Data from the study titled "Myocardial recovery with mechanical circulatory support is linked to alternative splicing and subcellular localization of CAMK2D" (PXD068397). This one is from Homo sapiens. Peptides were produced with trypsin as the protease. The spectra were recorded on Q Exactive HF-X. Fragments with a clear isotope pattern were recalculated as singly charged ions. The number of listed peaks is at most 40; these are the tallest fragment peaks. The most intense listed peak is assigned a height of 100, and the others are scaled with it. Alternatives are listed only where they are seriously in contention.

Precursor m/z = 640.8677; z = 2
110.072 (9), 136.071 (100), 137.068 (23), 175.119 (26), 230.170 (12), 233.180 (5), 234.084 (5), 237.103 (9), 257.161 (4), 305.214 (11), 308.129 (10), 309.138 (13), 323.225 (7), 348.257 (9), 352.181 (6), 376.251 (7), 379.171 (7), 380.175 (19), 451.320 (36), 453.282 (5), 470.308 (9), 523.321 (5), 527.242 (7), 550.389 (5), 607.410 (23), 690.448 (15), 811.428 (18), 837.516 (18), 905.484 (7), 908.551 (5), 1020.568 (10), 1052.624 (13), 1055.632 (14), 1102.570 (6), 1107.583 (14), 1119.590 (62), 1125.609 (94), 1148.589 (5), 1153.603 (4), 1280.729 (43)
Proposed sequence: [TMTpro]-AFSSNPVVR (fairly high)
Monoisotopic mass: 1279.7209 Da
Precursor error: -0.1 ppm
Matched intensity: 20%
Organism: Homo sapiens
Assigned peaks:
* 175.119 = y1
* 257.161 = y2-NH3
* 305.214 = cleaved tag
* 348.257 = a1
* 376.251 = b1
* 453.282 = y4-NH3
* 470.308 = y4
* 523.321 = b2
* 811.428 = b5
* 905.484 = y8
* 1280.729 = precursor